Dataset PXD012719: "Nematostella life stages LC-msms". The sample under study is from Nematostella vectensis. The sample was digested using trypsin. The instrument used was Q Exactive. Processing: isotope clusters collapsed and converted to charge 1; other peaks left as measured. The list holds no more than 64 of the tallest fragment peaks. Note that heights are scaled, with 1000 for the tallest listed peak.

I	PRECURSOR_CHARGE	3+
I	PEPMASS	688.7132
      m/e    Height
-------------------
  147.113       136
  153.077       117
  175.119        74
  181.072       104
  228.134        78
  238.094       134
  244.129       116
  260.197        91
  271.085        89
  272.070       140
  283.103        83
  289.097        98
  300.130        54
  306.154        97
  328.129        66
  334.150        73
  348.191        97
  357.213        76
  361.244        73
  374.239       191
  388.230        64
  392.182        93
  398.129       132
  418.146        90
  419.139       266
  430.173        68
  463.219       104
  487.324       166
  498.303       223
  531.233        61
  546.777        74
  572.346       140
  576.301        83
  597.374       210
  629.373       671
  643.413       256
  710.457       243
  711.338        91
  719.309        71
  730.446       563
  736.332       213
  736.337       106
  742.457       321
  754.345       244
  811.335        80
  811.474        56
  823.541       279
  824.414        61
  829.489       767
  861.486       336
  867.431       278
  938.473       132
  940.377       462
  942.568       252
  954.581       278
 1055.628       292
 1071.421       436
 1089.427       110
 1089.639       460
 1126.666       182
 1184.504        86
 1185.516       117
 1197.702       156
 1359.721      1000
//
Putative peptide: (carb)-HGIATSSGLAATMLLVHTLK (0.85)
Chemical formula: C90H154N26O27S
Theoretical neutral mass: 2063.1197 Da
Precursor error: -1.0 ppm
Intensity explained: 29%
Cleavages seen: 14 of 19
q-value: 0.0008
Source protein: cystathionine gamma-lyase (NEMVEDRAFT_v1g184363, A7S143)
Taxon: Nematostella vectensis
Observed mass: 2063.118 Da
Identified fragments:
147.113 → y1
153.077 → a1
181.072 → b1
238.094 → b2
244.129 → int AAT
260.197 → y2
357.213 → int LAAT
361.244 → y3
498.303 → y4
546.777 → b12-18(2+)
597.374 → y5
710.457 → y6
736.337 → b8-18
754.345 → b8
823.541 → y7
867.431 → b9
938.473 → b10
954.581 → y8
1055.628 → y9
1126.666 → y10
1197.702 → y11